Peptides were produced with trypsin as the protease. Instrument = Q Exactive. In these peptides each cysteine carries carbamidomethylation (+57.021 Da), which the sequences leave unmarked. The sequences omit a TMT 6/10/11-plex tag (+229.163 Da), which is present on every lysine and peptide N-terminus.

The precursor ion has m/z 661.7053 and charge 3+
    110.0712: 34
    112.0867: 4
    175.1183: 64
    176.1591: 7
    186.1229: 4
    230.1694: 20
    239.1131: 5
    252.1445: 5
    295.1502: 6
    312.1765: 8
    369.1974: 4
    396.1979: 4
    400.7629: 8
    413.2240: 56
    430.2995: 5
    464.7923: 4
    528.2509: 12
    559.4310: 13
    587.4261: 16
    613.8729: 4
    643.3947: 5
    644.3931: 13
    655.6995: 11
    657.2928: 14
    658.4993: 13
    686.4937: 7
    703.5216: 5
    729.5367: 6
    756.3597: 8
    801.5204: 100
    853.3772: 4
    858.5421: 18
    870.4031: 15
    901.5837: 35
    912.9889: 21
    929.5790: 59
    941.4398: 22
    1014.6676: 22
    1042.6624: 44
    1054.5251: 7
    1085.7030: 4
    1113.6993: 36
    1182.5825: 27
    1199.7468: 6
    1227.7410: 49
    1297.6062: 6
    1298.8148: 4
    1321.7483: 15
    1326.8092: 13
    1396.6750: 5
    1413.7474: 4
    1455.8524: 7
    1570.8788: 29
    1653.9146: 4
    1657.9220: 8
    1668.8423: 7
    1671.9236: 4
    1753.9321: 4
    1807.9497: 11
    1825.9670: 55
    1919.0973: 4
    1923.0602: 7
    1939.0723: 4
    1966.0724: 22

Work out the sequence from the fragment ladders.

The precursor ion at m/z 661.7053 carries charge 3+, so its neutral mass is 1982.094 Da.

In the y series, reading runs from the C-terminus and begins at water plus a proton (19.018):
y1 175.1183: +156.1005 = R
y2 312.1765: +137.0582 = H
y3 413.2240: +101.0475 = T
y4 528.2509: +115.0269 = D
y5 657.2928: +129.0419 = E
y6 756.3597: +99.0669 = V
y7 870.4031: +114.0434 = N
y8 941.4398: +71.0367 = A
y9 1054.5251: +113.0853 = L/I
y? 1182.5825: +128.0574 = tentatively Q, or A + G, order unknown
y? 1297.6062: +115.0237 = D
y? 1396.6750: +99.0688 = V
The last y ion falls 586.43 short of MH+, which corresponds to K(+229.16) with the terminal +229.16

The b-ion series, read from the N-terminus, with a start of 1.007 (one proton):
b1 587.4261: +586.4188 = K(+229.16) with the terminal +229.16
b2 686.4937: +99.0676 = V
b3 801.5204: +115.0267 = D
b4 858.5421: +57.0217 = G
b5 929.5790: +71.0369 = A
b6 1042.6624: +113.0834 = L/I
b7 1113.6993: +71.0369 = A
b8 1227.7410: +114.0417 = N
b9 1326.8092: +99.0682 = V
b10 1455.8524: +129.0432 = E
b11 1570.8788: +115.0264 = D
b12 1671.9236: +101.0448 = T
Subtract the last b ion from the whole peptide (MH+, less water): 293.17 = tentatively H + R, order unknown

We match the spectrum to KVDGALANVEDTHR, calculated mass 1982.095 Da. The mass differences alone cannot distinguish L from I.

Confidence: almost certain, 99%
Assignments:
y1: 175.12
y2: 312.18
y3: 413.22
y4: 528.25
y5: 657.29
y6: 756.36
y7: 870.40
y8: 941.44
y9: 1054.53
y11: 1182.58
y12: 1297.61
y13: 1396.68
b1: 587.43
b2: 686.49
b3: 801.52
b4: 858.54
b5: 929.58
b6: 1042.66
b7: 1113.70
b8: 1227.74
b9: 1326.81
b10: 1455.85
b11: 1570.88
b12: 1671.92
y2-NH3: 295.15
y3-NH3: 396.20
y7-NH3: 853.38
b12-H2O: 1653.91
a1: 559.43
a2: 658.50
a5: 901.58
a6: 1014.67
a7: 1085.70
a8: 1199.75
a9: 1298.81
precursor-H2O^3+: 655.70
int(TH): 239.11
imm H: 110.07
imm R-NH3: 112.09
cleaved tag: 230.17